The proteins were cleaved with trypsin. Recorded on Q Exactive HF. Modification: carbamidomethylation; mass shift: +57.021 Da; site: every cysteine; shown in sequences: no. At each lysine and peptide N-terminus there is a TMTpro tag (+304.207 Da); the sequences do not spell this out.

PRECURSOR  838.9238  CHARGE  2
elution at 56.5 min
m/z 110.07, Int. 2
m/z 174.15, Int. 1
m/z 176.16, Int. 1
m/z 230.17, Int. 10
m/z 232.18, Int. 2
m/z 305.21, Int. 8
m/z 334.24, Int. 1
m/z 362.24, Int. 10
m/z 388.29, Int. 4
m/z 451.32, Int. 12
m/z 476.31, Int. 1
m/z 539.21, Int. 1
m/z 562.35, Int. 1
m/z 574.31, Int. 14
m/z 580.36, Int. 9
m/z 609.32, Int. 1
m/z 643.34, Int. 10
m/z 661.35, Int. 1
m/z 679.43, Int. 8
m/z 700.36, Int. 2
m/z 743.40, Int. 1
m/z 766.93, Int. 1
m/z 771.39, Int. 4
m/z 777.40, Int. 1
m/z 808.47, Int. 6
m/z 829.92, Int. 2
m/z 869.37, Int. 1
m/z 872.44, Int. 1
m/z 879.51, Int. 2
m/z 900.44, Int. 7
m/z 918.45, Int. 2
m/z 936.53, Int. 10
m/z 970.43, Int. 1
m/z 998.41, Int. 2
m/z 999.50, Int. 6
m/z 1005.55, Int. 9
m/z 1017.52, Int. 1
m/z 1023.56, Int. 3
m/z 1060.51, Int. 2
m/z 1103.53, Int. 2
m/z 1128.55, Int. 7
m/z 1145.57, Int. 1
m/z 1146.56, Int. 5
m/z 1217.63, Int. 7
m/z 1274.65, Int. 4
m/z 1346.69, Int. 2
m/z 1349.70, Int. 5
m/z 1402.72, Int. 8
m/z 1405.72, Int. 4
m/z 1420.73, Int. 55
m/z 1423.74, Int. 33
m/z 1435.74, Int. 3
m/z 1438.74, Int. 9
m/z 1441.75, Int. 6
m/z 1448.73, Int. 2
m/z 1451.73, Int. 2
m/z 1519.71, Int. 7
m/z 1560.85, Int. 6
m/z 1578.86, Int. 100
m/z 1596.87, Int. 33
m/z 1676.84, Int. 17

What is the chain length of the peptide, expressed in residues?
It contains 10 residues.

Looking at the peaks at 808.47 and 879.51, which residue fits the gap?
Gap of 71.04 observed, consistent with residue mass 71.04 for alanine (A).

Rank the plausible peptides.
GPDS[Phospho]GAEVEK
Probability correct: 99%

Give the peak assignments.
305.21: tag ion, 334.24: a1, 362.24: b1, 451.32: y1, 562.35: y2-H2O, 574.31: b3, 580.36: y2, 609.32: y9-H3PO4^2, 643.34: b4-H3PO4, 679.43: y3, 700.36: b5-H3PO4, 771.39: b6-H3PO4, 808.47: y4, 829.92: p-H2O^2, 869.37: b6, 879.51: y5, 900.44: b7-H3PO4, 936.53: y6, 998.41: b7, 999.50: b8-H3PO4, 1005.55: y7-H3PO4, 1103.53: y7, 1128.55: b9-H3PO4, 1217.63: y9-H3PO4, 1676.84: p

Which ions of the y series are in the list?
y1, y2, y3, y4, y5, y6 and y7.